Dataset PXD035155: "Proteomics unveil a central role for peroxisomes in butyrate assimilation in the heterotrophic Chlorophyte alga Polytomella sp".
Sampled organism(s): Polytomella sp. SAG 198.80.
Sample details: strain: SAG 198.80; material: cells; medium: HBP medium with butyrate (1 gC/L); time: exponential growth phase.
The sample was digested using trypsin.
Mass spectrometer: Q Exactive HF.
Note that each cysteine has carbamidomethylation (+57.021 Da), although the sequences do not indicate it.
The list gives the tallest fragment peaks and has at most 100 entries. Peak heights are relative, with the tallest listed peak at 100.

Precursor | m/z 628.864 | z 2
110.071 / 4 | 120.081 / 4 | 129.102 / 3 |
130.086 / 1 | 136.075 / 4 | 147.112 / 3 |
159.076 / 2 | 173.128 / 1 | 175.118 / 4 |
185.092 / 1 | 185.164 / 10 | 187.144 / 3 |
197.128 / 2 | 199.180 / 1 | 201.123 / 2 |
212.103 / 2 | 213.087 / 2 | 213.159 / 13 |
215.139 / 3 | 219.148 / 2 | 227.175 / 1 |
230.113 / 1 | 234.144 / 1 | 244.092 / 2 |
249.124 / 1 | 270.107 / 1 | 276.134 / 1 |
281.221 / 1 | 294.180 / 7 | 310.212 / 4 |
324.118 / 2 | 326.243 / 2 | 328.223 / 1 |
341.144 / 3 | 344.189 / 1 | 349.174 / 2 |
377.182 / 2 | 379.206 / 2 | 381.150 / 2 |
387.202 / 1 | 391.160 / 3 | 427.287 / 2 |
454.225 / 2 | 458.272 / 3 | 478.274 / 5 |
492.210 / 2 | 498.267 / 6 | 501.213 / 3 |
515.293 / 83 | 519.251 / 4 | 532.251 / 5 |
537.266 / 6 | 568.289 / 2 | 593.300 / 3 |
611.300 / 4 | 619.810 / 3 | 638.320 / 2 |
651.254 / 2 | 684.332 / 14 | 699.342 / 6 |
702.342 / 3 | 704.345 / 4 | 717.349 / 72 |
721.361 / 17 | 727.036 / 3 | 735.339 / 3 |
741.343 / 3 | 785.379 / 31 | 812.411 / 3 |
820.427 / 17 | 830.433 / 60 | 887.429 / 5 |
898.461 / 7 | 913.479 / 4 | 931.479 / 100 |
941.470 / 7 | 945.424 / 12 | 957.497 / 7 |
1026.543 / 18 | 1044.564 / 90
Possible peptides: {"VLLTLSDGPSVR": 0.99}
Formula: C55H97N15O18; Theoretical neutral mass: 1255.7136 Da; Explained intensity: 65%; Protein match: glutamate--tRNA ligase (A6XGW7); Residues: 9-20
Matched peaks:
| m/z | ion |
|---|---|
| 931.479 | y9 |
| 1044.564 | y10 |
| 515.293 | y5 |
| 717.349 | y7 |
| 830.433 | y8 |
| 213.159 | b2 |
| 185.164 | a2 |
| 498.267 | y5-NH3 |
| 699.342 | y7-H2O |
| 175.118 | y1 |
| 310.212 | int LLT-H2O |
| 215.139 | int LT |
| 458.272 | y4 |
| 187.144 | int LT-CO |
| 197.128 | int LT-H2O |
| 427.287 | b4 |
| 326.243 | b3 |
| 201.123 | int LS |
| 185.092 | int PS |
| 328.223 | int LLT |
| 270.107 | int DGP |
| 227.175 | int LL |
| 173.128 | int LS-CO |
| 344.189 | y3-NH3 |
| 199.180 | int LL-CO |